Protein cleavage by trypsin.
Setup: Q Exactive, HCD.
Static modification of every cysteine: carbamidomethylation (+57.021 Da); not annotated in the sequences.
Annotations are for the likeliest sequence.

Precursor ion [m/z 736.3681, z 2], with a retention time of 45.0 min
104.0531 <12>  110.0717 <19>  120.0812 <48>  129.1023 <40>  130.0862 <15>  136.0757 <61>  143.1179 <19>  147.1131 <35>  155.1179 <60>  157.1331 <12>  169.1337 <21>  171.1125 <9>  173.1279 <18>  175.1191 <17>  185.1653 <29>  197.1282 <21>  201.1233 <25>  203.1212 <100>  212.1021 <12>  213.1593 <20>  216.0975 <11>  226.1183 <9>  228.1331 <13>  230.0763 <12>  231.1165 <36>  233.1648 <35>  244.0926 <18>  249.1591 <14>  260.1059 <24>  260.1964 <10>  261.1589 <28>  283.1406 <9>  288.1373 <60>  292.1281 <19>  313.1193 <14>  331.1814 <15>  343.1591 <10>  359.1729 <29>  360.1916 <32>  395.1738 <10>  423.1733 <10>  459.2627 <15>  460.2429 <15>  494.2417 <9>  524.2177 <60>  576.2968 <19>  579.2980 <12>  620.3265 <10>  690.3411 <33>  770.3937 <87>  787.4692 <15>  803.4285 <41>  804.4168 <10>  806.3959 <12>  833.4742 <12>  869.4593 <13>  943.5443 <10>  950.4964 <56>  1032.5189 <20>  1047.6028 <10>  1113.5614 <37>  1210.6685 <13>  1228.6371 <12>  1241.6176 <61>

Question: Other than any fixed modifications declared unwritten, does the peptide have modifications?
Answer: None to report.

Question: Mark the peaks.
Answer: Imm-M at 104.05, Imm-F at 120.08, y1-H2O at 129.10, y1-NH3 at 130.09, Imm-Y at 136.08, y1 at 147.11, a2 at 203.12, int(NE-CO) at 216.10, int(LN) at 228.13, b2 at 231.12, int(FL-CO) at 233.16, int(NE) at 244.09, int(MGA) at 260.11, int(FL) at 261.16, b3 at 288.14, int(GAY) at 292.13, a4 at 331.18, int(NEV) at 343.16, b4 at 359.17, int(MGAY) at 423.17, y5 at 576.30, y6 at 690.34, y7 at 803.43, y8 at 950.50, y9 at 1113.56, y11 at 1241.62

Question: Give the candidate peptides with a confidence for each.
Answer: VMGAYFLNSNEVK - near certain

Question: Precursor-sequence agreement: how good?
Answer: Theory gives m/z 736.3661; the error is then +2.7 ppm.

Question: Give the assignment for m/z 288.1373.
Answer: At m/z 288.1373: b3, corresponding to the first 3 residues (VMG), charge 1+.